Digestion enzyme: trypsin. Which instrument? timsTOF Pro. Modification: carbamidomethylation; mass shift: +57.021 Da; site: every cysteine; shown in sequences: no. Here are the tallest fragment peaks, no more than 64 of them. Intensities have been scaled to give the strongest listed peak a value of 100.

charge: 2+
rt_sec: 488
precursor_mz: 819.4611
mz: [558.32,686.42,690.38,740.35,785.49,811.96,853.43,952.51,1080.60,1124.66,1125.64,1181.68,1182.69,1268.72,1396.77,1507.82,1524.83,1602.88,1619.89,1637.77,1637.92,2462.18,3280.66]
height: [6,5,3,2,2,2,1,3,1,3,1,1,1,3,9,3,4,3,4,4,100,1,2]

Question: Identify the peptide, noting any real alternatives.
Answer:
1. LQQSGPELVKPGASVK, confident, 99%

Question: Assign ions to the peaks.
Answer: 1637.92 (prec) | 1396.77 (y14) | 558.32 (y6) | 686.42 (y7) | 1524.83 (y15) | 690.38 (y14-17(2+)) | 1124.66 (y11) | 952.51 (b9) | 1268.72 (y13) | 1507.82 (y15-17) | 785.49 (y8) | 740.35 (b7) | 853.43 (b8) | 1182.69 (y12 13C) | 1181.68 (y12) | 1080.60 (b10)

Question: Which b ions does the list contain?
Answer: b7, b8, b9 and b10.